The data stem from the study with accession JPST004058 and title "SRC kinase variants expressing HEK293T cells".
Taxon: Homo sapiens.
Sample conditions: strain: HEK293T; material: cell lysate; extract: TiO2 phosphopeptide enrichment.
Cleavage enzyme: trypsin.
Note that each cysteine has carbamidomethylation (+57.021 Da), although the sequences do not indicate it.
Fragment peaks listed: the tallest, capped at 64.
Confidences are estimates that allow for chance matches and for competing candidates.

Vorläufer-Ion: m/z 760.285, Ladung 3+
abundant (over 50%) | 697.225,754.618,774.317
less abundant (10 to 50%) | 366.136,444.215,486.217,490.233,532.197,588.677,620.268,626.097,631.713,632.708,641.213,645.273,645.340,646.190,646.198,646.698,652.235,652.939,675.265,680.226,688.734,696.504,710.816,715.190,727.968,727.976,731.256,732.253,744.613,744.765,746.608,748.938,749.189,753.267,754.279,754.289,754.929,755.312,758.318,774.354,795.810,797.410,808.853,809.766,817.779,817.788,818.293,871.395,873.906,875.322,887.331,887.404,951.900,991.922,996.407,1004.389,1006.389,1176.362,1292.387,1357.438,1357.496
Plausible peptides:
  ECERDY(ph)QDDTLELY(ph)NR [90%]
Bonds covered: 6 of 15
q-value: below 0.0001
Protein match: YLP motif-containing protein 1 (YLPM1, P49750)
Protein positions: 1229-1244
Measured neutral mass: 2277.833 Da
Order taken from the database: E1-D8, Y14-R16
Peak labels: y7-17(2+) = 486.217, y3 = 532.197, b8(2+) = 588.677, y4 = 645.273, b9(2+) = 646.198, b9(2+) 13C = 646.698, b11-17(2+) = 744.765, b11(2+) = 753.267, parent-18(3+) = 754.279, parent-17(3+) = 754.618, y5 = 774.317, b12(2+) = 817.788, b12(2+) 13C = 818.293, y6 = 887.404, b8 = 1176.362